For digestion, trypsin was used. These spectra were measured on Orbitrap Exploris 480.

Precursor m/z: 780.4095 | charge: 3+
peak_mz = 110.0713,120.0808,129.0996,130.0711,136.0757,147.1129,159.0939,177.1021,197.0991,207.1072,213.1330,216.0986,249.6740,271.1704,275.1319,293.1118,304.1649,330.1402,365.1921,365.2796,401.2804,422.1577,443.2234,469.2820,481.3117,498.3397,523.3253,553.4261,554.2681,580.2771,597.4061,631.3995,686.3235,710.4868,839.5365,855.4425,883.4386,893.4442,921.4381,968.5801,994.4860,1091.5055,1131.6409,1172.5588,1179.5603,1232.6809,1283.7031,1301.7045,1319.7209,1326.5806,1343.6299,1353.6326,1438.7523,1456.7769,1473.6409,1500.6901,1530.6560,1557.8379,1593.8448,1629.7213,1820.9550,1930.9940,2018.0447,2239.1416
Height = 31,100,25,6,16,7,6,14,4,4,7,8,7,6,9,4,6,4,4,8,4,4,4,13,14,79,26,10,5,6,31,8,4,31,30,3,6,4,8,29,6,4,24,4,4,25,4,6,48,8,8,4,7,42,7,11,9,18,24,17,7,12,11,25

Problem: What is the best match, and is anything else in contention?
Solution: VGFSQNLHHSTYEELVPLIR
Probability: 0.99

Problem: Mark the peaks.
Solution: {"y3 +LIR": 401.2804, "y4 +P": 498.3397, "y4++": 249.6740, "y5 +V": 597.4061, "y6 +L": 710.4868, "y7 +E": 839.5365, "y8 +E": 968.5801, "y9 +Y": 1131.6409, "y10 +T": 1232.6809, "y11 +S": 1319.7209, "y12 +H": 1456.7769, "y13 +H": 1593.8448, "y15 +NL": 1820.9550, "b3 +VGF": 304.1649, "b8": 883.4386, "b10++ +HS": 554.2681, "b12++ +TY": 686.3235, "b13 +E": 1500.6901, "b14 +E": 1629.7213, "b16++ +LV": 921.4381, "y4-NH3": 481.3117, "y11-H2O": 1301.7045, "y12-H2O": 1438.7523, "y16-H2O": 1930.9940, "y17-H2O": 2018.0447, "b12-H2O": 1353.6326, "a8": 855.4425, "int SQ": 216.0986, "int YE": 293.1118, "int SQN": 330.1402, "int NLH": 365.1921, "int YEE": 422.1577, "int SQNL": 443.2234, "imm. H": 110.0713, "imm. F": 120.0808, "imm. Y": 136.0757}